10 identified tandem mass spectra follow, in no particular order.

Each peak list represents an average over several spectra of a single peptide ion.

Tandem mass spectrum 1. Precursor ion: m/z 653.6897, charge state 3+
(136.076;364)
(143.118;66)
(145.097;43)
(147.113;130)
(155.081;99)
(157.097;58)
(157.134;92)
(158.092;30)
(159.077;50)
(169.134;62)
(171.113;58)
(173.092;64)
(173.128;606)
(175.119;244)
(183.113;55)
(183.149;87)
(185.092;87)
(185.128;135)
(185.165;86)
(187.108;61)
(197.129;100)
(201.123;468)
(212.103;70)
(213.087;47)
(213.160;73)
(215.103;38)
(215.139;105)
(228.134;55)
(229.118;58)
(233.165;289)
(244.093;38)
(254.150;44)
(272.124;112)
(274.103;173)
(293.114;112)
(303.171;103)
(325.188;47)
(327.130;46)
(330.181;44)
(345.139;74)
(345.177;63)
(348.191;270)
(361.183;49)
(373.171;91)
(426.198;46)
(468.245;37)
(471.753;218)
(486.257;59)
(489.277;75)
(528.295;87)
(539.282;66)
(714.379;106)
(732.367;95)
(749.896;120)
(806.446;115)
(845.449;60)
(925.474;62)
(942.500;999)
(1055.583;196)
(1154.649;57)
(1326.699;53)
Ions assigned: y1 +R at 175.12, y3 +GE at 361.18, y4 +K at 489.28, y6 +NE at 732.37, y7 +L at 845.45, y8 +P at 942.50, y8++ at 471.75, y9 +L at 1055.58, y9++ at 528.30, y10 +V at 1154.65, y12 +GD at 1326.70, y13++ +T at 714.38, y14++ +A at 749.90, y15++ +L at 806.45, b2 +SL at 201.12, b3 +F at 348.19, y1-NH3 at 158.09, y8-NH3 at 925.47, b2-H2O at 183.11, b3-H2O at 330.18, a2 at 173.13, int AT-CO at 145.10, int AT-H2O at 155.08, int LA-CO at 157.13, int TG at 159.08, int AT at 173.09, int LA at 185.13, int VL-CO at 185.17, int DV-CO at 187.11, int VL at 213.16, int DV at 215.10, int LN at 228.13, int NE at 244.09, int GDV at 272.12, int TGD at 274.10, int PLN at 325.19, int ATGD at 345.14, int TGDV at 373.17
Match: SLFLATGDVLPLNEKGER, 0.99
Protein: Uncharacterized protein YahJ (yahJ, P77554)

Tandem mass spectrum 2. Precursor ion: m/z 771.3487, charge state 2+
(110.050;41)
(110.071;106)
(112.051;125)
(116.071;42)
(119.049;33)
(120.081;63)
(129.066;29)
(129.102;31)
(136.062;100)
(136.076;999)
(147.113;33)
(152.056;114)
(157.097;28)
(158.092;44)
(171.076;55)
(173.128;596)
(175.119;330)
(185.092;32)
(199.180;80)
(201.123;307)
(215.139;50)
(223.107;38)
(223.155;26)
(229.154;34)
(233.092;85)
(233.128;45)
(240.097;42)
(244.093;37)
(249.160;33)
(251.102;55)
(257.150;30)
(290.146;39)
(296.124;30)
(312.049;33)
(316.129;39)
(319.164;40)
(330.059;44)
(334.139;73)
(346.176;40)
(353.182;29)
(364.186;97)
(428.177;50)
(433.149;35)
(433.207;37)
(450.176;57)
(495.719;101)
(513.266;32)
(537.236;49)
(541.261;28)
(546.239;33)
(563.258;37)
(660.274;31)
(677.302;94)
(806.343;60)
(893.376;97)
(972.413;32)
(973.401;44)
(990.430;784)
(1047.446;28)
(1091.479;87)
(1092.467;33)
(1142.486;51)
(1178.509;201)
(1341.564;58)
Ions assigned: y1 +R at 175.12, y2 +D at 290.15, y3 +C(+57.02) at 450.18, y4 +L at 563.26, y5 +N at 677.30, y6 +E at 806.34, y7 +S at 893.38, y8 +P at 990.43, y8++ at 495.72, y9 +T at 1091.48, y9++ at 546.24, y10 +S at 1178.51, y11 +Y at 1341.56, b2 +SL at 201.12, b3 +Y at 364.19, y1-NH3 at 158.09, y3-NH3 at 433.15, y5-NH3 at 660.27, y8-H2O at 972.41, y8-NH3 at 973.40, y9-H2O++ at 537.24, b3-H2O at 346.18, b4-H2O at 433.21, a2 at 173.13, int PS-CO at 157.10, int PS at 185.09, int YS-CO at 223.11, int YS-H2O at 233.09, int EN at 244.09, int YS at 251.10, int PSEN at 428.18, int PSENL at 541.26, imm Y at 136.08, y9 M+1 at 1092.47
Match: SLYSTPSENLC(+57.02)DR, 0.99
Protein: Anaerobic ribonucleoside-triphosphate reductase (nrdD, P28903)

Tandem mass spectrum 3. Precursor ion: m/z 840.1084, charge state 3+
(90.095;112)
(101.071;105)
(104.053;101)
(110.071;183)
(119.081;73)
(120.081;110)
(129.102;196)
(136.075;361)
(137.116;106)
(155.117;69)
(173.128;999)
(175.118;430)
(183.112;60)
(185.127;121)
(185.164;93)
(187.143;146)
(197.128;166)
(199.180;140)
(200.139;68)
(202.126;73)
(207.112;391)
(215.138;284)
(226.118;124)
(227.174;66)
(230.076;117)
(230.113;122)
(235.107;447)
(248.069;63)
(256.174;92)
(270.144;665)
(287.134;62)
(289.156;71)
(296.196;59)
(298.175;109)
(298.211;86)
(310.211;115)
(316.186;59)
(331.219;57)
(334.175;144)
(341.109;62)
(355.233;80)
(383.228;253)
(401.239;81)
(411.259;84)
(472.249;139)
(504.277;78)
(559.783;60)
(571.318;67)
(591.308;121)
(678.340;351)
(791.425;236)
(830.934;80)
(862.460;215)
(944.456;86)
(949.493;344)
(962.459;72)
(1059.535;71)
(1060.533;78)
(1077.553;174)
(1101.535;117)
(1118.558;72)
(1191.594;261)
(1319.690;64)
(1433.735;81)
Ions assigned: y1 +R at 175.12, y4 +SIE at 504.28, y5 +S at 591.31, y6 +S at 678.34, y7 +L at 791.43, y8 +A at 862.46, y9 +S at 949.49, y10 +Q at 1077.55, y11 +N at 1191.59, y12 +K at 1319.69, y13 +N at 1433.74, y15++ +NI at 830.93, y19++ at 1059.54, b4 at 401.24, y2-NH3 at 287.13, y10-NH3 at 1060.53, b2-H2O at 183.11, b3-H2O at 270.14, b4-H2O at 383.23, a2 at 173.13, int AL at 185.13, int IT-CO at 187.14, int IT-H2O at 197.13, int LI-CO at 199.18, int IT at 215.14, int LI at 227.17, int N(+0.98)N at 230.08, int TQ at 230.11, imm Q at 101.07
Match: SLSLITQN(+0.98)NINKNQSALSSSIER, 0.85; else SLSLITQNN(+0.98)INKNQSALSSSIER, 0.10
Protein: Flagellin (fliC, P04949)

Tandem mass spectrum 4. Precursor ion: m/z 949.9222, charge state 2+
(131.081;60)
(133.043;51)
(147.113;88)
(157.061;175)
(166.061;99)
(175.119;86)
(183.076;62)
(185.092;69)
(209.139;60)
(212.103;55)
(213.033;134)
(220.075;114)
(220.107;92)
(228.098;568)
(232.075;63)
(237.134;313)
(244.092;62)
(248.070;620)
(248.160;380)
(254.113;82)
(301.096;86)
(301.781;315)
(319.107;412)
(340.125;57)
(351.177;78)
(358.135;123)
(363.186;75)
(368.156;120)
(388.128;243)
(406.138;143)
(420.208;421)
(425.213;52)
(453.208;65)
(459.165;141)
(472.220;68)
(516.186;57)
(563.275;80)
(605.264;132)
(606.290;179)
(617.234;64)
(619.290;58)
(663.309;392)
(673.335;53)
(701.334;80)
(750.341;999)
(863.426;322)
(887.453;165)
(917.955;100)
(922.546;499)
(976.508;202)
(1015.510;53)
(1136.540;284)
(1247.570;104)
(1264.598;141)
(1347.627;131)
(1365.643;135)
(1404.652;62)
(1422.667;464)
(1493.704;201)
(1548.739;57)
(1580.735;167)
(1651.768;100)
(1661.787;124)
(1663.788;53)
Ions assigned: y1 +K at 147.11, y2 +T at 248.16, y3 +N(+0.98) at 363.19, y4 +G at 420.21, y5 +W at 606.29, y6 +G at 663.31, y7 +S at 750.34, y8 +I at 863.43, y9 +L at 976.51, y10 +C(+57.02) at 1136.54, y11 +Q at 1264.60, y12 +T at 1365.64, y13 +G at 1422.67, y14 +A at 1493.70, y15 +S at 1580.74, y16 +A at 1651.77, b2 +SC(+57.02) at 248.07, b3 +A at 319.11, b4 +S at 406.14, y11-NH3 at 1247.57, y12-H2O at 1347.63, y13-H2O at 1404.65, b3-H2O at 301.10, b4-H2O at 388.13, b5-H2O at 459.17, b6-H2O at 516.19, b7-H2O at 617.23, a2 at 220.08, int C(+57.02)A at 232.08, imm C(cam) at 133.04
Match: SC(+57.02)ASAGTQC(+57.02)LISGWGN(+0.98)TK, 0.99

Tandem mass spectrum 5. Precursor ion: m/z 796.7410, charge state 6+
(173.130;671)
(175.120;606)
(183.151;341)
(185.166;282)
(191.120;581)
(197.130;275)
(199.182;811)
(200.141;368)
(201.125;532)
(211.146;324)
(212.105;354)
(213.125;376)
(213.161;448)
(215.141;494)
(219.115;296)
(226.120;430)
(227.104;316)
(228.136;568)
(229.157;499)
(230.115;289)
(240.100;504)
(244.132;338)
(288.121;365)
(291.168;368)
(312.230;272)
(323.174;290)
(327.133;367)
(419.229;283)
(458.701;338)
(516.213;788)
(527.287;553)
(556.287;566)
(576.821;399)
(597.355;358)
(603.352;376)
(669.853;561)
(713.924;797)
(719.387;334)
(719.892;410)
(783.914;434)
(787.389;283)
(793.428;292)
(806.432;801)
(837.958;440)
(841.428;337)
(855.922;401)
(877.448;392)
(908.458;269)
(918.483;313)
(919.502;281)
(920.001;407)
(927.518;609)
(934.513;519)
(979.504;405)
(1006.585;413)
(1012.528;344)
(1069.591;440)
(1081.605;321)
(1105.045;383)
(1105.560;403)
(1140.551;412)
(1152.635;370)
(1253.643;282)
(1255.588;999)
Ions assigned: y3 +SGK at 291.17, y4 +Q at 419.23, y5 +H at 556.29, y7 +HL at 806.43, y9 +FK at 1081.61, y10 +A at 1152.64, y10++ at 576.82, y12++ +AD at 669.85, y13++ +V at 719.39, y14++ +E at 783.91, y15++ +D at 841.43, y20++ at 1105.05, b3 +SAE at 288.12, b17++ at 918.48, y13++ M+1 at 719.89, y20++ M+1 at 1105.56
Match: SAEQSLIN(+0.98)LATDHLDLLLIHRPDPLMDADEVADAFKHLHQSGK, 0.90
Protein: Oxidoreductase YdhF (ydhF, P76187)

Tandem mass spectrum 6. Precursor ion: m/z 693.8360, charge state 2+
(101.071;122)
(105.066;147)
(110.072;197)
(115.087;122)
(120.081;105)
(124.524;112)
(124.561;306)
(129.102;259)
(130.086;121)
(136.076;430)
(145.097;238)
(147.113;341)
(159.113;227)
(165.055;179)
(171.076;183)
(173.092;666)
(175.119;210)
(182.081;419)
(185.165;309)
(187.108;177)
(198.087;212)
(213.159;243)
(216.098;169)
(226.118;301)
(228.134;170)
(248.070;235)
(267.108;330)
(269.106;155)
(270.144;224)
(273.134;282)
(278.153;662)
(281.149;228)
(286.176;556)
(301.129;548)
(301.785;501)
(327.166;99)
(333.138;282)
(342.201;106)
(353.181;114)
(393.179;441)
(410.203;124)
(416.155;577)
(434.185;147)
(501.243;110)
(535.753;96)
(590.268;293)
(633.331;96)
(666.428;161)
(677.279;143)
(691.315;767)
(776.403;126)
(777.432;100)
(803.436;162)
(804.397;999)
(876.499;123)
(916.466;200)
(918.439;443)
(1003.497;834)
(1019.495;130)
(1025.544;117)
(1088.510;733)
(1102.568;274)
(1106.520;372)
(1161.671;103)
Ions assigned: y1 +Y at 182.08, y2 +V at 281.15, b6 at 590.27, b7 +T at 691.32, b8 +L at 804.40, b9 +N at 918.44, b10 +T at 1019.50, b11 +S at 1106.52, b10-H2O++ at 501.24, b11-H2O at 1088.51, a8 at 776.40, imm F at 120.08, imm Y at 136.08
Match: RGFGGDTLNTSVY, 0.99
Protein: 2-dehydro-3-deoxygluconokinase (kdgK, P37647)

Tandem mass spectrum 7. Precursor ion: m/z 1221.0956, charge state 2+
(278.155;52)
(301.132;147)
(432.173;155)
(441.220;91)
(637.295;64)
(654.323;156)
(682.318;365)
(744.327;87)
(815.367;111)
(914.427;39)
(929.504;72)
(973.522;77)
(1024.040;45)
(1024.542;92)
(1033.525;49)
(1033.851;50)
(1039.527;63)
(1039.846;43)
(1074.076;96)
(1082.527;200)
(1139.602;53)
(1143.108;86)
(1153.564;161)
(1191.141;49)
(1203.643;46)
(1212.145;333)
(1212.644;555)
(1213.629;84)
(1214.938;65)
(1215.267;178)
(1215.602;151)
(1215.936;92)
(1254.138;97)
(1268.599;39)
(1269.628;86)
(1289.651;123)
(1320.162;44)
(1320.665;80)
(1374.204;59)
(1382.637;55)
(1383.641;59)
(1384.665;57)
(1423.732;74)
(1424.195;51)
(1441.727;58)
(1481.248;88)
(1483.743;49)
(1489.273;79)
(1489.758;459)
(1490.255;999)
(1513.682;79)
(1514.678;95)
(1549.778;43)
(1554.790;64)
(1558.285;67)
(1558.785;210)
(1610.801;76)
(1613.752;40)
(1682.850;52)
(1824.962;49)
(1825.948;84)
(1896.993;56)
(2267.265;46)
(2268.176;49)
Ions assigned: y2 +MK at 278.16, y3 +Y at 441.22, y6 +STD at 744.33, y7 +A at 815.37, y8 +V at 914.43, y10 +PA at 1082.53, y11 +A at 1153.56, y12 +D at 1268.60, y14 +MN(+0.98) at 1514.68
Match: RVPYIAQVMN(+0.98)DAPAVASTDYMK, 0.90
Protein: Pyruvate dehydrogenase E1 component (aceE, P0AFG8)

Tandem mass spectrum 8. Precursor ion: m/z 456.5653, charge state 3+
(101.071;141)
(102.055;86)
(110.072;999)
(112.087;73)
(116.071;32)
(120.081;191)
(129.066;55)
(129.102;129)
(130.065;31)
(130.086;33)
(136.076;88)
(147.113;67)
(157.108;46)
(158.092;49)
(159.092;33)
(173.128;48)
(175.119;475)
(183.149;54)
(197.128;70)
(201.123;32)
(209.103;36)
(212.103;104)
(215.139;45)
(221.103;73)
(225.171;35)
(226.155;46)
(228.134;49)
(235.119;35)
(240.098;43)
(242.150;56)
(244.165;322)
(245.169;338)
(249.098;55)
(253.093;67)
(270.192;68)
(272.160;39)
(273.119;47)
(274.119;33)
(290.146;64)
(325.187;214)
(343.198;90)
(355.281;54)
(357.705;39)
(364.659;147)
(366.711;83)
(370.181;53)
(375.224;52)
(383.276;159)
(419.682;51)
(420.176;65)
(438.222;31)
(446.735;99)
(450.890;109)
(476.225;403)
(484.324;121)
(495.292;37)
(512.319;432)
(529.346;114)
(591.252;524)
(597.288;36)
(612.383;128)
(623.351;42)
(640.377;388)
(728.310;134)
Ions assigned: y1 +R at 175.12, y2 +D at 290.15, y3 +W at 476.23, y4 +D at 591.25, y5 +H at 728.31, y5++ at 364.66, b2 +RI at 270.19, b3 +L at 383.28, b4 +E at 512.32, b5 +Q at 640.38, b7++ +HD at 446.74, b9++ +WD at 597.29, y1-H2O at 157.11, y1-NH3 at 158.09, y2-NH3 at 273.12, y6-H2O++ at 419.68, y6-NH3++ at 420.18, b4-NH3 at 495.29, b5-NH3 at 623.35, b7-NH3++ at 438.22, a3 at 355.28, a4 at 484.32, a5 at 612.38, precursor-NH3+++ at 450.89, int HD at 253.09, imm Q at 101.07, imm E at 102.06, imm H at 110.07, imm R-NH3 at 112.09, imm W at 159.09
Match: RILEQHDWDR, 0.99
Protein: T-protein (tyrA, P07023)

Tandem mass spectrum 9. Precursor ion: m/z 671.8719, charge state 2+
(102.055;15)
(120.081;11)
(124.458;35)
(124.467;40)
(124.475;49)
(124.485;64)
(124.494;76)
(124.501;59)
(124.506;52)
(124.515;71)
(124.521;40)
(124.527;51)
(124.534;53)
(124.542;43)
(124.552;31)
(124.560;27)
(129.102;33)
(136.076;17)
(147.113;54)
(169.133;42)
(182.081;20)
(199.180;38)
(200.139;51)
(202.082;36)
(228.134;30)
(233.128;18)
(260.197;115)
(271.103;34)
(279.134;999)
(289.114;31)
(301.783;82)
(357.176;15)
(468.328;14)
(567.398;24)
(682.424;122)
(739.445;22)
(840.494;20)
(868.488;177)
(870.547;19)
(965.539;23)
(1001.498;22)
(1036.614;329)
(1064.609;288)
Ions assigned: y1 +Y at 182.08, y2 +P at 279.13, b4 at 468.33, b5 +V at 567.40, b6 +D at 682.42, b7 +G at 739.45, b8 +E at 868.49, b9 +P at 965.54, b10 +V at 1064.61, a8 at 840.49, a10 at 1036.61, imm E at 102.06, imm Y at 136.08
Match: RVLVVDGEPVPY, 0.99
Protein: Glutathione synthetase (gshB, P04425)

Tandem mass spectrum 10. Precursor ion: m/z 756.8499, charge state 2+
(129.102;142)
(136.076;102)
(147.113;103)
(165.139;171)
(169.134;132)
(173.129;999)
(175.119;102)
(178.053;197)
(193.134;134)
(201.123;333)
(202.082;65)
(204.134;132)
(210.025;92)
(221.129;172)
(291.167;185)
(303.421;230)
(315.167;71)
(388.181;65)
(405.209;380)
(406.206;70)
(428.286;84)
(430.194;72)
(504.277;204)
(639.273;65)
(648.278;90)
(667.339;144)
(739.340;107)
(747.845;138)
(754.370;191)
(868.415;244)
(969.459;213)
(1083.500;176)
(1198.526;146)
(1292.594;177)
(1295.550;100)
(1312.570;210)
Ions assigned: y1 +K at 147.11, y2 +G at 204.13, y3 +S at 291.17, y4 +N at 405.21, y5 +V at 504.28, y6 +Y at 667.34, y7 +S at 754.37, y8 +N at 868.42, y9 +T at 969.46, y10 +N at 1083.50, y11 +D at 1198.53, y12 +N at 1312.57, b2 +SI at 201.12, b3 +N at 315.17, b4 +D at 430.19, y1-H2O at 129.10, y4-NH3 at 388.18, y12-NH3 at 1295.55, y12-NH3++ at 648.28, a2 at 173.13, precursor-H2O++ at 747.85, int NS at 202.08, imm Y at 136.08, y4 M+1 at 406.21
Match: SINDNTNSYVNSGK, 0.99

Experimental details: In terms of species, the sample is from Escherichia coli. The fragmentation method was HCD.